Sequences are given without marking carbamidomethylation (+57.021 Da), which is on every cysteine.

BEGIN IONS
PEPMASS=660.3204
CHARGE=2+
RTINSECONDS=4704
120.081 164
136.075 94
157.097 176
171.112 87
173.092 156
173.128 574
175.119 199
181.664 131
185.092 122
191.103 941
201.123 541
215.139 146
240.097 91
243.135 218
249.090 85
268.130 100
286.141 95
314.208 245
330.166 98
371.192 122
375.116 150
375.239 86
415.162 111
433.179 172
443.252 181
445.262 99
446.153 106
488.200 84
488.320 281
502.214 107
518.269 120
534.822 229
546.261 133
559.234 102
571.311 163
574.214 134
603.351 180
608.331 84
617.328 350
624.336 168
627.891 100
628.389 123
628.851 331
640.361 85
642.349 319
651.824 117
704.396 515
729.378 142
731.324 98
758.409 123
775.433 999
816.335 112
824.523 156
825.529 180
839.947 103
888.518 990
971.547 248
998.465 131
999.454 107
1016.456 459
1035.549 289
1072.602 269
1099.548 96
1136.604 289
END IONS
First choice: SLLEQASGDDLTA (high, 99%)
PTMs: none; Molecular formula: C54H90N14O24; Precursor mass error: +0.8 ppm; Bond coverage: 8 of 12; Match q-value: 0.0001; Protein's organism: Mycobacterium tuberculosis; Neutral mass: 1318.626 Da; Order not shown by the fragments: S1-L2, G8-D10, T12-A13
Peak identities:
y(2)+ +TA 191.10
b(2)+ +SL 201.12
b(3)+ +L 314.21
b(4)+ +E 443.25
b(5)+ +Q 571.31
b(6)+ +A 642.35
b(7)+ +S 729.38
b(10)+ +GDD 1016.46
y(2)-H2O+ 173.09
y(8)-H2O+ 731.32
b(6)-H2O+ 624.34
a(2)+ 173.13
int(DLT) 330.17
int(LEQ) 371.19
int(SGDD) 375.12
Probable co-eluting peptide: SPTM[+15.9949]LATDLSLR/2 at m/z 660.85, with y(1)+ 175.12, b(2)+ 185.09, b(3)+ 286.14, y(3)+ 375.24, b(4)+ 433.18, y(4)+ 488.32, b(5)+ 546.26, y(5)+ 603.35, y(6)+ 704.40, y(7)+ 775.43, y(8)+ 888.52, y(9)+ 1035.55, y(10)+ 1136.60

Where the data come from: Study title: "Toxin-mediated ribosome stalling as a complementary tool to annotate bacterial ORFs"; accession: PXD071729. Material from Mycobacterium tuberculosis H37Rv was analysed. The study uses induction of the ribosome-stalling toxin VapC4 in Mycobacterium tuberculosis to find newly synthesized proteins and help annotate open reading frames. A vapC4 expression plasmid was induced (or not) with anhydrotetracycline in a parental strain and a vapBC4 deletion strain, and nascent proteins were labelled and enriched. Peptides were produced with trypsin as the protease. Acquisition was done on Orbitrap Eclipse.